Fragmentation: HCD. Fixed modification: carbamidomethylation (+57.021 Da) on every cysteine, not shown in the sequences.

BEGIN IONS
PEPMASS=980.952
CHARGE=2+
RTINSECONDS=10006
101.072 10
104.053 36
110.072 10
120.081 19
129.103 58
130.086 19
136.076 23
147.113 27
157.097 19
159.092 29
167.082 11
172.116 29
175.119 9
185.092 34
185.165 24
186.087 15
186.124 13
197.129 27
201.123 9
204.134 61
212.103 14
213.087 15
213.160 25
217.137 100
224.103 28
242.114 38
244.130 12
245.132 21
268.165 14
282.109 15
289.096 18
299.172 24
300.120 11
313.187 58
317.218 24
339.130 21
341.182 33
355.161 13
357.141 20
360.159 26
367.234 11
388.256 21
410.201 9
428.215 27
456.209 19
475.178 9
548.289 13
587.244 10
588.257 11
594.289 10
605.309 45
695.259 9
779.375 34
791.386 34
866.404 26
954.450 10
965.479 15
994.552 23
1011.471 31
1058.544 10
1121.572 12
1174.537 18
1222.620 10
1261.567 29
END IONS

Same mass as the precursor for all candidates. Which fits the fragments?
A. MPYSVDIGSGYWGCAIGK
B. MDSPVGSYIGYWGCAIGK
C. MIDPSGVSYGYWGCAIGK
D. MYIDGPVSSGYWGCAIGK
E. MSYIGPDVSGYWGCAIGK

Answer: C (MIDPSGVSYGYWGCAIGK). Match counts for b and y ions: 9 for A, 10 for B, 13 for C, 9 for D and 9 for E.

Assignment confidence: confident, 99%
Peak labels: imm. M 104.053, y1-H2O 129.103, y1-NH3 130.086, imm. Y 136.076, y1 147.113, imm. W 159.092, y2-H2O 186.124, y2 204.134, a2 217.137, int(PSG-H2O) 224.103, int(PSG) 242.114, int(SGV) 244.130, b2 245.132, int(DPS-H2O) 282.109, int(GCA) 289.096, int(DPS) 300.120, y3 317.218, int(PSGV) 341.182, int(DPSG) 357.141, b3 360.159, y4 388.256, int(PSGVS) 428.215, int(WGCA) 475.178, y5 548.289, y6 605.309, y7 791.386, y8 954.450, y9 1011.471, y10 1174.537, y11 1261.567